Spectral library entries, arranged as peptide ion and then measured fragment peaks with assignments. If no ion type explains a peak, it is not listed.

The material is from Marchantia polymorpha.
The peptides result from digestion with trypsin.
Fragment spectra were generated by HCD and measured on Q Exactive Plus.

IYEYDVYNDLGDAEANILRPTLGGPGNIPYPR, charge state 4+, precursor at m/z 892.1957
(136.075,46) = Y immonium
(201.086,10) = int. AE
(230.076,10) = int. ND
(249.159,43) = a2
(266.646,12) = y4(2+)
(272.170,10) = y2
(277.154,33) = b2
(293.112,12) = int. YE
(393.138,21) = int. YND
(406.196,25) = b3
(408.138,10) = int. EYD
(457.246,16) = y8(2+)
(507.207,8) = int. EYDV
(532.286,100) = y4
(571.201,8) = int. YEYD
(684.283,18) = b5
(747.909,24) = y14(2+)
(783.350,35) = b6
(804.452,71) = y15(2+)
(816.439,8) = y7
(860.992,21) = y16(2+)
(913.490,13) = y8
(918.015,58) = y17(2+)
(946.407,10) = b7
(953.534,72) = y18(2+)
(1018.053,42) = y19(2+)
(1027.532,12) = y10
(1053.575,36) = y20(2+)
(1111.087,19) = y21(2+)
(1130.594,8) = y22-H2O(2+)
(1131.087,16) = y22-NH3(2+)
(1139.597,82) = y22(2+)
(1175.483,20) = b9
(1338.712,14) = y13
Chance of being right: 99%

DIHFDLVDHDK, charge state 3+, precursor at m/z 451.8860
(110.071,100) = H immonium
(120.081,39) = F immonium
(129.102,14) = y1-H2O
(130.086,10) = y1-NH3
(147.112,13) = y1
(200.102,9) = y3(2+)
(201.123,60) = a2
(251.149,6) = int. IH
(253.093,41) = int. DH
(257.139,9) = int. HF-CO
(257.615,6) = y4(2+)
(262.139,20) = y2
(285.133,12) = int. HF
(348.165,8) = b3-H2O
(366.177,26) = b3
(368.120,14) = int. DHD
(375.849,7) = y9(3+)
(399.198,30) = y3
(400.159,25) = int. HFD
(496.214,10) = y4-H2O
(513.245,21) = b4
(514.224,49) = y4
(563.268,15) = y9(2+)
(613.292,21) = y5
(628.270,53) = b5
(713.360,8) = a6
(741.356,19) = b6
(841.398,9) = y7
Chance of being right: 99%

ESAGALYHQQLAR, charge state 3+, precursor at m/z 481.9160
(102.055,15) = a1
(110.071,16) = H immonium
(136.075,100) = Y immonium
(175.118,22) = y1
(189.086,10) = a2
(199.071,11) = b2-H2O
(242.149,11) = int. QL
(270.108,14) = b3-H2O
(327.129,22) = b4-H2O
(376.711,44) = y6(2+)
(458.242,33) = y7(2+)
(487.299,12) = y4
(514.783,27) = y8(2+)
(550.304,17) = y9(2+)
(578.813,50) = y10(2+)
(614.333,17) = y11(2+)
(615.356,30) = y5
(752.415,26) = y6
(915.478,14) = y7
Chance of being right: 99%

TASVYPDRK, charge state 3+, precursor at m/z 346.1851
(112.087,7) = R-NH3 immonium
(129.102,19) = y1-H2O
(130.086,11) = y1-NH3
(136.076,100) = Y immonium
(145.097,73) = a2
(147.113,13) = y1
(152.110,5) = y2(2+)
(159.113,53) = int. SV-CO
(173.092,21) = b2
(187.107,21) = int. SV
(242.113,13) = b3-H2O
(258.149,16) = y4(2+)
(303.212,14) = y2
(339.682,16) = y5(2+)
(341.184,9) = b4-H2O
(418.240,8) = y3
(515.293,86) = y4
(678.355,42) = y5
Chance of being right: 99%

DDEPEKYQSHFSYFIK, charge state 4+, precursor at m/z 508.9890
(102.055,43) = E immonium
(110.071,29) = H immonium
(120.081,84) = F immonium
(129.102,76) = y1-H2O
(130.086,42) = y1-NH3
(136.075,86) = Y immonium
(147.112,65) = y1
(199.107,25) = int. EP-CO
(203.066,59) = a2
(213.050,12) = b2-H2O
(227.101,21) = int. EP
(231.060,59) = b2
(260.196,18) = y2
(398.169,9) = int. FSY
(407.263,9) = y3
(514.762,10) = y8(2+)
(558.614,100) = y13(3+)
(657.360,26) = y5
(660.322,20) = y10(2+)
(724.369,29) = y11(2+)
(779.882,9) = y12-H2O(2+)
(788.894,17) = y12(2+)
(804.426,27) = y6
(837.415,13) = y13(2+)
(1028.517,9) = y8
Chance of being right: 99%